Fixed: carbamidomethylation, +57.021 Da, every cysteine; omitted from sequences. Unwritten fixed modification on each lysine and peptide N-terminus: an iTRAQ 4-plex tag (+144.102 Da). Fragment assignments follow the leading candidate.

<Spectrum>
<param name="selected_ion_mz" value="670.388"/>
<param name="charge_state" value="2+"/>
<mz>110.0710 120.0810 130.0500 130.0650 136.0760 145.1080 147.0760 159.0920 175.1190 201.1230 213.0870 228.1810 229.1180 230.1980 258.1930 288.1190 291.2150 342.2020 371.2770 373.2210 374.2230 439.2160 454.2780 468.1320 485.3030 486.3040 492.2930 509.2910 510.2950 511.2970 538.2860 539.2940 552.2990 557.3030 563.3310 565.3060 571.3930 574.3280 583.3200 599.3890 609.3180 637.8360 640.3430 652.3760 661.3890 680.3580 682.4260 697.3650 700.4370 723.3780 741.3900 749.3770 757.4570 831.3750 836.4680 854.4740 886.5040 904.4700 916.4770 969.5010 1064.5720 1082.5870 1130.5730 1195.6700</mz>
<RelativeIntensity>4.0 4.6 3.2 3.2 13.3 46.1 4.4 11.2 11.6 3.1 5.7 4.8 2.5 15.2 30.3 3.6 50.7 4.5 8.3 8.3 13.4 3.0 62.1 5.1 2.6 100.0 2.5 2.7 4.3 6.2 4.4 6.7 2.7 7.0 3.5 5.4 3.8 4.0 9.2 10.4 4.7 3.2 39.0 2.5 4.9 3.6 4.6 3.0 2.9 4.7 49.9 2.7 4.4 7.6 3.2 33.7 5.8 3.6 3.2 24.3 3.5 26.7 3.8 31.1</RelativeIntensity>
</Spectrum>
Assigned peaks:
136.0760 Imm-Y
145.1080 cleaved tag
201.1230 int(LD-CO)
229.1180 int(LD)
230.1980 a1
258.1930 b1
288.1190 int(TGE)
291.2150 y1
342.2020 int(LDI)
371.2770 b2
454.2780 y2
486.3040 b3
565.3060 y3-H2O
571.3930 a4
583.3200 y3
599.3890 b4
640.3430 y4
661.3890 prec-H2O++
682.4260 b5-H2O
700.4370 b5
723.3780 y5-H2O
741.3900 y5
757.4570 b6
836.4680 y6-H2O
854.4740 y6
886.5040 b7
969.5010 y7
1064.5720 y8-H2O
1082.5870 y8
Top hit: LLDITGEYK
ID confidence: 0.99
Next best: none
Calculated mass: 1338.7639 Da; Bonds covered: 8 of 8; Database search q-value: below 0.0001; Order not fixed by the main ion series: none

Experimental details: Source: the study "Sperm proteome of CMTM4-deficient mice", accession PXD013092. The analysed material came from Mus musculus. Sample details: material: sperm; itraq mix: Cmtm4 knockout and wild type. Peptides were generated by digestion with trypsin. Recorded on Q Exactive.